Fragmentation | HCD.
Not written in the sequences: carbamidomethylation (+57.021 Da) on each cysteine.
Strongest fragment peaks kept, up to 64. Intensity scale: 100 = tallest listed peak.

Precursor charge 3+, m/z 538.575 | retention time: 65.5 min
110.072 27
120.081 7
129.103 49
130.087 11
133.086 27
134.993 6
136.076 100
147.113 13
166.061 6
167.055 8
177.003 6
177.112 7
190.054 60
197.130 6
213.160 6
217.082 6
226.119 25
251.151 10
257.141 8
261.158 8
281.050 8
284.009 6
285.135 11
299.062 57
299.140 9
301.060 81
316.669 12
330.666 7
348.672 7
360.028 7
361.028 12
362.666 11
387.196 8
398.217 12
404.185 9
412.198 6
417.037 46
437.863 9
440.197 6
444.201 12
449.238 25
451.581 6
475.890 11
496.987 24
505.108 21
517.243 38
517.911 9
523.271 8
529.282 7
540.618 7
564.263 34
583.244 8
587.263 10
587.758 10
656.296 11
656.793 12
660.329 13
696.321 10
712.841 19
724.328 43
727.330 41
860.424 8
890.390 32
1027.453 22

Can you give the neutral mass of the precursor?
Neutral mass = 3 × (m/z − 1.00728) = 1612.703 Da.

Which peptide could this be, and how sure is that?
- (+42.01)-M(+15.99)LHFHYYDTSNK, probability 99%

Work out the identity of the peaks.
147.113: y1, 261.158: y2, 449.238: y4, 564.263: y5, 727.330: y6, 890.390: y7, 1027.453: y8, 587.758: y9(2+), 656.296: y10(2+), 437.863: y10(3+), 712.841: y11(2+), 190.054: b1, 440.197: b3, 587.263: b4, 724.328: b5, 362.666: b5(2+), 444.201: b6(2+), 583.244: b8(2+), 129.103: y1-H2O, 130.087: y1-NH3, 523.271: b4-CH4SO, 285.135: b4-H2O(2+), 660.329: b5-CH4SO, 412.198: a3, 517.243: p-CH4SO(3+), 217.082: DT internal, 251.151: LH internal, 398.217: LHF internal, 110.072: imm(H), 120.081: imm(F), 136.076: imm(Y), 656.793: y10(2+)+i